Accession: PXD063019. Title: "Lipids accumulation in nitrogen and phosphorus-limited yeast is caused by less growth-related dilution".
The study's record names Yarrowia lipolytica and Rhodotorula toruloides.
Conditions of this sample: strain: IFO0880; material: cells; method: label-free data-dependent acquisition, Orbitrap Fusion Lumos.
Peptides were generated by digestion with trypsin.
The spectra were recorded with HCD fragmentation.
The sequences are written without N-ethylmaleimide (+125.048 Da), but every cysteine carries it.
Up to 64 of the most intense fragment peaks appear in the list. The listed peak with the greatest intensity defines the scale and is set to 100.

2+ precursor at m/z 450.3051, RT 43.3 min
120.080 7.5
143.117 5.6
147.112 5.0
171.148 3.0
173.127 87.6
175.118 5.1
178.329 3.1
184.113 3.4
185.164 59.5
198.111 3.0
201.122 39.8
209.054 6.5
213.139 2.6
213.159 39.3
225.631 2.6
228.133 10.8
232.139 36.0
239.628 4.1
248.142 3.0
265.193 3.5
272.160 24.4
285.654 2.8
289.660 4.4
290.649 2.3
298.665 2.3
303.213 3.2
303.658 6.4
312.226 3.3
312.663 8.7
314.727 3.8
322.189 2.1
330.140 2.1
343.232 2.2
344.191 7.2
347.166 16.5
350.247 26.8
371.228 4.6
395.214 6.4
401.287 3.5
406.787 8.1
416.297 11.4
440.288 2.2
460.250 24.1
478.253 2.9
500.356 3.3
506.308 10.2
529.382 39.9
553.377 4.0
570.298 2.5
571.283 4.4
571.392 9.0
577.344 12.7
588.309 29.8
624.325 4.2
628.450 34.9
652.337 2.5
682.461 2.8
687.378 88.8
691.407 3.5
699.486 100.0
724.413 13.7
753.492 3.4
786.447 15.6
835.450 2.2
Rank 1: SLAVLLRK, probability 99%
Modified residues: none
Precursor error: -0.8 ppm
Matched intensity: 56%
Bonds covered: 7 of 7
Order not fixed by the main ion series: none
Explained peaks: {"147.112": "y1", "173.127": "a2", "185.164": "internal-VL-CO", "201.122": "b2", "213.159": "internal-VL", "265.193": "y4 2+", "272.160": "b3", "303.213": "y2", "314.727": "y5 2+", "343.232": "a4", "350.247": "y6 2+", "371.228": "b4", "406.787": "y7 2+", "416.297": "y3", "529.382": "y4", "628.450": "y5", "682.461": "y6-NH3", "699.486": "y6", "753.492": "b7"}
Likely co-fragmented peptide: RTHTQFAALFR (3+, m/z 449.91): y1 175.118, y2 322.189, b3 395.214, y4 506.308, y5 577.344, y6 724.413